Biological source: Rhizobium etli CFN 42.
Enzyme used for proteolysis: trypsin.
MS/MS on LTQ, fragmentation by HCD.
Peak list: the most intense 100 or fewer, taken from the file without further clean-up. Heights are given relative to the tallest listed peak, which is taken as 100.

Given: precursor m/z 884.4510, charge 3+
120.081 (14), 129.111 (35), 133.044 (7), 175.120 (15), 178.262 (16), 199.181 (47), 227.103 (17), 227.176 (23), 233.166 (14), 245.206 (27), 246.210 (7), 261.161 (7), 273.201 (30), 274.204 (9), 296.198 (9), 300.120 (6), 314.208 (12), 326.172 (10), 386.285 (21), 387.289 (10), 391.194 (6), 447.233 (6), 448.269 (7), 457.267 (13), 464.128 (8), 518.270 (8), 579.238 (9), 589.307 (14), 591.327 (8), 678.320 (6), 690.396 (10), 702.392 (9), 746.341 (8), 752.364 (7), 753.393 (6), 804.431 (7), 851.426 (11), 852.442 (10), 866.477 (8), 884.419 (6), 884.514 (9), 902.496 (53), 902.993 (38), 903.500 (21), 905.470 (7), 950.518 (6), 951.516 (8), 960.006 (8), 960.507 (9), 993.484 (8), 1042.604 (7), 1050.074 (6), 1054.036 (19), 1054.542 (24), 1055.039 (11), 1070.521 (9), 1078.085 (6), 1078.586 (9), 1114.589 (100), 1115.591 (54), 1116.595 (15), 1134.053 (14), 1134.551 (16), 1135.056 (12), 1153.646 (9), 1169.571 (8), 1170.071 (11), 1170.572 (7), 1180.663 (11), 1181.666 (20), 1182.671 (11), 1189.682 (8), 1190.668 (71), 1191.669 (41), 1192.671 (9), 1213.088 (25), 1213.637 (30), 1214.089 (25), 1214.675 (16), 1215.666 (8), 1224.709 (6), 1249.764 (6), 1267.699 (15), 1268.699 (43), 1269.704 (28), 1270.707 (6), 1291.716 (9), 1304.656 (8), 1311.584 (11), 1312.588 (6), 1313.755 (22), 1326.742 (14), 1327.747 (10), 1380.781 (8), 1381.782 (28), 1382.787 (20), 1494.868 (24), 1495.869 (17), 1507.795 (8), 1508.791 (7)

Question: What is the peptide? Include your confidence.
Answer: {"LLSAC[+57.0215]GMDPVSGHIVPDSLLAAGNTR": "99%"}

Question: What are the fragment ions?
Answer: 1114.589: y11, 1115.591: y11 iso1, 199.181: a2, 1213.088: y24(2+), 1054.542: y21(2+) iso1, 227.176: b2, 1054.036: y21(2+), 1134.551: y22(2+) iso1, 1116.595: y11 iso2, 175.120: y1, 1326.742: y13, 589.307: y6, 1134.053: y22(2+), 314.208: b3, 1135.056: y22(2+) iso2, 1170.071: y23(2+) iso1, 1055.039: y21(2+) iso2, 1327.747: y13 iso1, 702.392: y7, 960.507: y19(2+) iso1, 296.198: b3-H2O, 518.270: y5, 591.327: internal PVSGHI, 960.006: y19(2+), 464.128: internal C[+57.0215]GMD, 1169.571: y23(2+), 1170.572: y23(2+) iso2, 133.044: C(cam) immonium, 804.431: y16(2+), 447.233: y4, 300.120: internal PDS

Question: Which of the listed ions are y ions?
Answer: y1, y4, y5, y6, y7, y11, y13, y16, y19, y21, y22, y23 and y24.

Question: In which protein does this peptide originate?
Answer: Probable phosphoglycolate phosphatase protein (RHE_CH00845, Q2KBY0), residues 47 to 72.

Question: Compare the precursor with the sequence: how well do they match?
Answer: theoretical_mz=884.4475; error=+3.9 ppm.

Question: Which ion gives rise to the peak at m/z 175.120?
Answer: Ion: y1. m/z: 175.120. Corresponds to the last residue (R), charge 1+.